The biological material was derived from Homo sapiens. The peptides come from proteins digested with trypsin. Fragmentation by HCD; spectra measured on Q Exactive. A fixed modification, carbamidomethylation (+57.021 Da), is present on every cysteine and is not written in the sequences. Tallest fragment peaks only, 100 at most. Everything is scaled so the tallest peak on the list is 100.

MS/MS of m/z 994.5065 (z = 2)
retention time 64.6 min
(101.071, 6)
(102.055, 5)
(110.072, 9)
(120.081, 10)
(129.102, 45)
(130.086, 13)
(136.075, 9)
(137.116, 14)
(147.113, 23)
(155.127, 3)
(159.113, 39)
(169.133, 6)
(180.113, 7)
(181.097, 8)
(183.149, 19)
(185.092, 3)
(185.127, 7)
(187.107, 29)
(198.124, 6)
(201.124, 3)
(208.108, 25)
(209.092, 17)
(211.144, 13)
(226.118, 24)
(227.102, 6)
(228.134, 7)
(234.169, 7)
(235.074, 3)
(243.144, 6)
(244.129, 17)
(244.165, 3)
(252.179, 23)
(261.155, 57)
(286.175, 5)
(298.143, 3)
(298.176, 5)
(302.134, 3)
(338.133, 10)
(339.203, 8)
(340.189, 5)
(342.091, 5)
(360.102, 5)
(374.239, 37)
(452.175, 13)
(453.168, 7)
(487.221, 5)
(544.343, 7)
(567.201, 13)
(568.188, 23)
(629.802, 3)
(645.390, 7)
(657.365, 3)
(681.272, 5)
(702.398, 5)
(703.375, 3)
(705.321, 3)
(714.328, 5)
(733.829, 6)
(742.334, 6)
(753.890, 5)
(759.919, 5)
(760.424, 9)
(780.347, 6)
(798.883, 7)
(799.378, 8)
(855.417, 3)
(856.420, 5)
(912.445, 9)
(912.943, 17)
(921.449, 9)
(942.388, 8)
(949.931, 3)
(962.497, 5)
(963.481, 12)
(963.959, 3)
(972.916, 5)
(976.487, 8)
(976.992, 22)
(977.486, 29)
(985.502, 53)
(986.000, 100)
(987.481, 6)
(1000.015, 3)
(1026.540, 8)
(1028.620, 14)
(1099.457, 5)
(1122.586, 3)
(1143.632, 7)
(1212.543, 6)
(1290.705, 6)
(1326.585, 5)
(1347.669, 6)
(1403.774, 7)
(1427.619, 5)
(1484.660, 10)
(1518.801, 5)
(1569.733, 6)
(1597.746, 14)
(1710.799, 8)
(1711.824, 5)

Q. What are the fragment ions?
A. {"y1": 147.113, "y2": 261.155, "y3": 374.239, "y5": 544.343, "y6": 645.390, "y9": 1028.620, "y10": 1143.632, "y11": 1290.705, "y12": 1403.774, "y12++": 702.398, "y13": 1518.801, "y13++": 759.919, "b2": 226.118, "b16++": 921.449, "y1-H2O": 129.102, "y1-NH3": 130.086, "y2-H2O": 243.144, "y2-NH3": 244.129, "b2-H2O": 208.108, "b2-NH3": 209.092, "b3-NH3": 338.133, "b4-H2O": 452.175, "b4-NH3": 453.168, "b5-H2O": 567.201, "b5-NH3": 568.188, "b6-NH3": 681.272, "b8-H2O": 942.388, "b9-NH3": 1099.457, "b10-NH3": 1212.543, "b11-NH3": 1326.585, "b12-NH3": 1427.619, "b12-NH3++": 714.328, "b13-NH3": 1484.660, "b13-H2O++": 742.334, "b14-NH3": 1597.746, "b14-H2O++": 798.883, "b14-NH3++": 799.378, "b15-H2O++": 855.417, "b16-H2O++": 912.445, "b16-NH3++": 912.943, "a1": 101.071, "a2": 198.124, "precursor-H2O++": 985.502, "precursor-NH3++": 986.000, "PE internal": 227.102, "LN internal": 228.134, "EDD-H2O internal": 342.091, "EDD internal": 360.102, "Imm-E": 102.055, "Imm-F": 120.081}

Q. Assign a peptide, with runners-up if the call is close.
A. QPEDDLFDRLNTGILNK
Match confidence: almost certain

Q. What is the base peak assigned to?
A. The m/z 986.000 peak is precursor-NH3++, meaning the whole peptide after loss of ammonia.